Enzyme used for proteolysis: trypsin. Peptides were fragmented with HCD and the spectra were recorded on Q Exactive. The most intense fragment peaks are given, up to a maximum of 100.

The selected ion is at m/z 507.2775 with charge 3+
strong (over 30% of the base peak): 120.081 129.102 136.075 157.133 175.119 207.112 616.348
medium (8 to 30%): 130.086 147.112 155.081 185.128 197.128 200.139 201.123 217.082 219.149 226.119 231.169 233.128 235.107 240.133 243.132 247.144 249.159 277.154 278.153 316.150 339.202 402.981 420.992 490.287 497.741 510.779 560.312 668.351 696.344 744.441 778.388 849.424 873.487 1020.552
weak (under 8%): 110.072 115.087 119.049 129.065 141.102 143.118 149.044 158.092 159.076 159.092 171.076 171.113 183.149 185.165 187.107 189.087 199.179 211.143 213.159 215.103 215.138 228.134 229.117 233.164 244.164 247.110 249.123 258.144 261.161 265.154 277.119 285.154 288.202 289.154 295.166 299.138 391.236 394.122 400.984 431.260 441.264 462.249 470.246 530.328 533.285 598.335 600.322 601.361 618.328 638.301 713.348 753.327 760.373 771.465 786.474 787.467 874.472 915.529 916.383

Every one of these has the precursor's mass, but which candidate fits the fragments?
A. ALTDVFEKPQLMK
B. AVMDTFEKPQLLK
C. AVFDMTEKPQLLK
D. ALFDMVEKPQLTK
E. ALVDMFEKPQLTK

ALTDVFEKPQLMK, choice A. The b and y ion matches total 11 for A, 2 for B, 2 for C, 3 for D and 3 for E.

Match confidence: very high, 99%
Annotated peaks: 147.112 y1+, 278.153 y2+, 391.236 y3+, 616.348 y5+, 744.441 y6+, 873.487 y7+, 1020.552 y8+, 510.779 y8++, 560.312 y9++, 668.351 y11++, 185.128 b2+, 129.102 y1-H2O+, 130.086 y1-NH3+, 157.133 a2+, 316.150 internal TDV, 339.202 internal PQL, 120.081 immonium F